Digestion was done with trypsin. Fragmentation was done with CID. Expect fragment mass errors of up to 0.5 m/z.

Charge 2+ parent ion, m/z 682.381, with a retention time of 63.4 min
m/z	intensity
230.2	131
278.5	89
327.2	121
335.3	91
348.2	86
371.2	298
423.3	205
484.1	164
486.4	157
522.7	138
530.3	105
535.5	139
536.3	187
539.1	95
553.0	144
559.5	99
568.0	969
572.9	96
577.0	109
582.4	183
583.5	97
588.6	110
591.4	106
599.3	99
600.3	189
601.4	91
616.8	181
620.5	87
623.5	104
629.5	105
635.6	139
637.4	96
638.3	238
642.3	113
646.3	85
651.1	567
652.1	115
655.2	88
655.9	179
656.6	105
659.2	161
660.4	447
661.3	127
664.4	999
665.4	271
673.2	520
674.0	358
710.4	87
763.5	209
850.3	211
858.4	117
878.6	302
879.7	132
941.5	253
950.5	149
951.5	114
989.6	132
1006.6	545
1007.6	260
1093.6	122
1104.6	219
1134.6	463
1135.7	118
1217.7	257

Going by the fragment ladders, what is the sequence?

Since the precursor at m/z 682.381 has charge 2+, its neutral mass is 1362.747 Da.

y ions: C-terminus first, starting mass water plus a proton (19.018):
y? 423.3: +404.3 = a gap, left open
y? 536.3: +113.0 = L/I
y? 763.5: +227.2 = a mass that would fit A + R, or K/Q + V, or L/I + N
y? 878.6: +115.1 = D
y? 1006.6: +128.0 = K/Q
y? 1134.6: +128.0 = K/Q
The last y ion falls 229.2 short of MH+, which corresponds to a mass that would fit D + N, or K/Q + T

b series | from N-terminus | start H+ (1.007):
b2 230.2: +229.2 = a mass that would fit D + N, or K/Q + T
b? 941.5: +711.3 = a gap, left open
b? 1104.6: +163.1 = Y
b? 1217.7: +113.1 = L/I
The whole peptide (MH+ - H2O) lies 128.0 above the last b ion, matching K/Q

Combined: <gap 229.2>(K/Q)(K/Q)D<gap 227.2>LYL(K/Q). These steps give only the mass of each gap. Any L could be I.

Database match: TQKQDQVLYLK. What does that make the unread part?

The gap of 229.2 is TQ, calculated 229.106.
The gap of 227.2 is QV, calculated 227.127.
Calculated mass 1362.751 Da; observed 1362.747 Da.

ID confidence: very high
Fragment assignments:
m/z 423.3: y3
m/z 536.3: y4
m/z 763.5: y6
m/z 878.6: y7
m/z 1006.6: y8
m/z 1134.6: y9
m/z 568.0: y9++
m/z 230.2: b2
m/z 941.5: b8
m/z 1104.6: b9
m/z 1217.7: b10
m/z 673.2: p-H2O++
m/z 879.7: y7 isotope
m/z 1007.6: y8 isotope
m/z 1135.7: y9 isotope